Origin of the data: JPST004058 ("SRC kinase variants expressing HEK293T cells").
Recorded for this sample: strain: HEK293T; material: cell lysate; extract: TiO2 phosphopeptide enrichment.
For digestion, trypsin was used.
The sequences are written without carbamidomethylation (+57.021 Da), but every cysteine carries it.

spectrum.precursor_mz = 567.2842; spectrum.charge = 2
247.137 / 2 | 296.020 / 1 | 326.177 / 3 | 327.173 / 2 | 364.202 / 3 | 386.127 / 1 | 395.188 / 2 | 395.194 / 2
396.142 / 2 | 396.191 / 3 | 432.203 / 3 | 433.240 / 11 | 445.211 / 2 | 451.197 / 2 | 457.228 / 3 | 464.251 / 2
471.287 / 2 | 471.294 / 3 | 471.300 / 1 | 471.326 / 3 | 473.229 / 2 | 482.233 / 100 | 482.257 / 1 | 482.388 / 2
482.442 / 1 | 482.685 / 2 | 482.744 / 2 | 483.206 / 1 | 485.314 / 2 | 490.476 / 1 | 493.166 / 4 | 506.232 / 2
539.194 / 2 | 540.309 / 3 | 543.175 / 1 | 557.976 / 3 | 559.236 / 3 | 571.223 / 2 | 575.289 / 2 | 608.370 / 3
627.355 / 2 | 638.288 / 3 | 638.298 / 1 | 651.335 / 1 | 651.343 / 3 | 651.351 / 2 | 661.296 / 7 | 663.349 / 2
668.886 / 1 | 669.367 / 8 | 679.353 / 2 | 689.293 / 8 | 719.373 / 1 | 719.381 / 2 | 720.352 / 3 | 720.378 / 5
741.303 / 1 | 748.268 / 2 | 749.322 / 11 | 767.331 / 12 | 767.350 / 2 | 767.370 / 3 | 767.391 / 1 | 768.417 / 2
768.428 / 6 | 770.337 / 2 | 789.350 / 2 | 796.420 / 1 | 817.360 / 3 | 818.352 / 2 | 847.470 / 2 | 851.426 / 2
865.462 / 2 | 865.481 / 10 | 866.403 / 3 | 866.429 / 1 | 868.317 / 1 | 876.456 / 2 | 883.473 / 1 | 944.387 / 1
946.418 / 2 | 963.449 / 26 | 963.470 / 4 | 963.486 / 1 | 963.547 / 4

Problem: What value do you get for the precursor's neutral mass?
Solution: 1132.554 Da, which is the difference m/z − 1.00728 multiplied by 2.

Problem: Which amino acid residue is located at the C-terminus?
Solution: K, lysine.

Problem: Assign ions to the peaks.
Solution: y4 471.29; y5 +S[+79.9663] 638.29; y6 +E 767.33; y7 +V 866.40; y8 +P 963.45; y8++ 482.23; y5-H3PO4 540.31; y6-H3PO4 669.37; y6-H2O 749.32; y7-H3PO4 768.43; y8-H3PO4 865.48; y8-NH3 946.42; y8-H3PO4++ 433.24; y8-H2O++ 473.23; internal PVES[+79.9663] 493.17; internal PVES[+79.9663]PV 689.29

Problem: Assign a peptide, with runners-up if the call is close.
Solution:
- AVPVES[+79.9663]PVQK, 99%

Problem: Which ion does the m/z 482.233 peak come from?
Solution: m/z 482.233 is labelled y8++, which refers to the last 8 residues (PVESPVQK), charge 2+.